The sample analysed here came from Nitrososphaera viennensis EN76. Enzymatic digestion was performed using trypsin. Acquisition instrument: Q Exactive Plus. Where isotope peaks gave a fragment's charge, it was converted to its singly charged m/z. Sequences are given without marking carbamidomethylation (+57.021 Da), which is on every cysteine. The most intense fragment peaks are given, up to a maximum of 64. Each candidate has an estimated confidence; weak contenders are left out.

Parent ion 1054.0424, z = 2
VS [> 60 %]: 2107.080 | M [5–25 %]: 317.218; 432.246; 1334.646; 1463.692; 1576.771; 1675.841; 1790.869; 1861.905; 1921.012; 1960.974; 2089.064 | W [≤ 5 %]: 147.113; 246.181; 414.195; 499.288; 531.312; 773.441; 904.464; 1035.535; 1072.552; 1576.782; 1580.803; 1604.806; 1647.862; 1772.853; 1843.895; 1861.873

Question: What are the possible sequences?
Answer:
  ADIGGIGGHTRPSDELVDAVK (firm, 99%)

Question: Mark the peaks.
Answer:
2107.080	prec
1790.869	b18
1861.905	b19
1921.012	y19
1675.841	b17
317.218	y3
1960.974	b20
1334.646	b14
432.246	y4
1463.692	b15
1576.771	b16
1035.535	b11
147.113	y1
773.441	y7
1580.803	y15
246.181	y2
1072.552	y10
1772.853	b18-18
414.195	b5
531.312	y5
1843.895	b19-18
904.464	y18(2+)